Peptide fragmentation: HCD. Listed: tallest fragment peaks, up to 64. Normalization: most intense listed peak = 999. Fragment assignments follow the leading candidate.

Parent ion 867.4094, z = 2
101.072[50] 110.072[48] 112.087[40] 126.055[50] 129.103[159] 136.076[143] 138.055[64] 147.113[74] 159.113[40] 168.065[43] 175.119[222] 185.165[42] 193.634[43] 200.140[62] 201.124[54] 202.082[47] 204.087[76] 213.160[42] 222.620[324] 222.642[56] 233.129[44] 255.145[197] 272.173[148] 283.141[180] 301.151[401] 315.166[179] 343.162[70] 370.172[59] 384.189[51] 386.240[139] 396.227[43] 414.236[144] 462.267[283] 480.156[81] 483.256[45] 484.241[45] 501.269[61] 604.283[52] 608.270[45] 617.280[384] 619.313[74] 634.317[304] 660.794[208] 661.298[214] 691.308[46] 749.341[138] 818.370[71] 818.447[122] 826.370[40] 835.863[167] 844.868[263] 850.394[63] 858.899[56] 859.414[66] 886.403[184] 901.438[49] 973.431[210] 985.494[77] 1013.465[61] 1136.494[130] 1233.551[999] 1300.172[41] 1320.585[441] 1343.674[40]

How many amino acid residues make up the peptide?
16 residues long.

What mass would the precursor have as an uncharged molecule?
With 1.00728 as the proton mass, (m/z − 1.00728) × 2 = 1732.804 Da.

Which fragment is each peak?
175.119: y1 +R | 462.267: y4 +SLS | 634.317: y6 +GD | 749.341: y7 +D | 886.403: y8 +H | 973.431: y9 +S | 1136.494: y10 +Y | 1233.551: y11 +P | 617.280: y11++ | 1320.585: y12 +S | 660.794: y12++ | 301.151: b3 +VSN | 414.236: b4 +L | 501.269: b5 +S | 608.270: y11-H2O++ | 283.141: b3-H2O | 396.227: b4-H2O | 483.256: b5-H2O | 484.241: b5-NH3 | 159.113: a2 | 386.240: a4 | 858.899: precursor-NH3++ | 201.124: int. LS | 202.082: int. SN | 315.166: int. SNL | 110.072: imm. H | 112.087: imm. R-NH3 | 136.076: imm. Y | 661.298: y12++ iso1

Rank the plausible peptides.
VSNLSPYSHDGDSLSR (99%)

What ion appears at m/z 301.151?
That peak, m/z 301.151, is b3: the first 3 residues (VSN), charge 1+.

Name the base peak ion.
mz=1233.551; ion=y11; description=the last 11 residues (PYSHDGDSLSR), charge 1+